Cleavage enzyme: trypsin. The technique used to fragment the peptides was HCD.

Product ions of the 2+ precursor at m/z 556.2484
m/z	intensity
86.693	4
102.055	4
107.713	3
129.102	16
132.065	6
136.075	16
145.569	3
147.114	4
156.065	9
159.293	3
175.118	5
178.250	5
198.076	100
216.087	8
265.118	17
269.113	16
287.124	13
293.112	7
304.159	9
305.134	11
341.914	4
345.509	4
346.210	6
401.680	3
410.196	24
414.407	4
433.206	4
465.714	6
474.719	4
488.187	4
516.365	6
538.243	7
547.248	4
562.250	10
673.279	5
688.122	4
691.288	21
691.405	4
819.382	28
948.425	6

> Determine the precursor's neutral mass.
Computed: 1110.482 Da. Method: (m/z − 1.00728) × 2.

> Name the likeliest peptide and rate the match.
YEKEEEER, probability 0.99

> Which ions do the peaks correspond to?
{"175.118": "y1 +R", "304.159": "y2 +E", "433.206": "y3 +E", "562.250": "y4 +E", "691.288": "y5 +E", "819.382": "y6 +K", "410.196": "y6 2+", "948.425": "y7 +E", "474.719": "y7 2+", "293.112": "b2 +YE", "673.279": "y5-H2O", "401.680": "y6-NH3 2+", "465.714": "y7-H2O 2+", "265.118": "a2", "547.248": "parent-H2O 2+", "102.055": "imm. E", "136.075": "imm. Y"}

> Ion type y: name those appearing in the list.
y1, y2, y3, y4, y5, y6 and y7.